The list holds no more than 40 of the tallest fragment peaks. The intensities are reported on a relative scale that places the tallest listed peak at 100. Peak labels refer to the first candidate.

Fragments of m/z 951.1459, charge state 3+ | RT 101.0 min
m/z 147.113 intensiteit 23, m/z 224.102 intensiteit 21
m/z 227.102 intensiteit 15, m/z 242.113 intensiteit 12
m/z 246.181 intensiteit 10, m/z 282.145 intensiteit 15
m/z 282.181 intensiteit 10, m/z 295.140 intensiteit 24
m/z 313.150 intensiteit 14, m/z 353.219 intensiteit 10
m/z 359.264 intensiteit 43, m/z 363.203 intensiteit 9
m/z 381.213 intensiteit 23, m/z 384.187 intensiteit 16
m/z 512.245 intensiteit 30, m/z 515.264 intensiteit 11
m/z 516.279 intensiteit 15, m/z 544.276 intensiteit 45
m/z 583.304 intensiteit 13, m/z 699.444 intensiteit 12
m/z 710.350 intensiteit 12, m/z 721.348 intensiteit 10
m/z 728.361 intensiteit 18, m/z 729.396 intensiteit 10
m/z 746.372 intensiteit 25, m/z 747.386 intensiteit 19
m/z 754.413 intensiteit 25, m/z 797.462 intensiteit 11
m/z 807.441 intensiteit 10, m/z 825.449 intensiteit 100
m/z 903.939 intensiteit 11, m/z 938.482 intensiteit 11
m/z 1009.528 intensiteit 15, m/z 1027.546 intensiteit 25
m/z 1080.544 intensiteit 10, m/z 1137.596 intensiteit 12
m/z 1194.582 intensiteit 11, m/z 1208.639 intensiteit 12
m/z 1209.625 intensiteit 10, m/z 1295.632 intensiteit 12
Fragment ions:
147.113,y1 +K
246.181,y2 +V
359.264,y3 +L
721.348,y13++
583.304,b6
746.372,b7 +Y
1027.546,b10 +PLA
1080.544,y10-H2O
1194.582,y11-H2O
1295.632,y12-H2O
903.939,y18-H2O++
282.145,b3-H2O
728.361,b7-H2O
1009.528,b10-H2O
224.102,internal PGS-H2O
242.113,internal PGS
282.181,internal PLA
313.150,internal APGS
381.213,internal PPSV
384.187,internal PGSAA
512.245,internal PGSAAQ
544.276,internal PPSVY
First choice: TTPPSVYPLAPGSAAQTNSM[Oxidation]VTLGC[Dioxidation]LVK (35%)
Measured neutral mass: 2850.416 Da

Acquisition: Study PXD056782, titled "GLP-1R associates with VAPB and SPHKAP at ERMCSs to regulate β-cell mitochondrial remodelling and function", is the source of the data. Taxonomy: Rattus norvegicus. Sample details: material: beta cell line (insulinoma cells); extract: anti-FLAG co-immunoprecipitate, on-bead tryptic digest. Proteolysis was carried out with trypsin. Spectra were acquired by HCD fragmentation; the instrument was Q Exactive.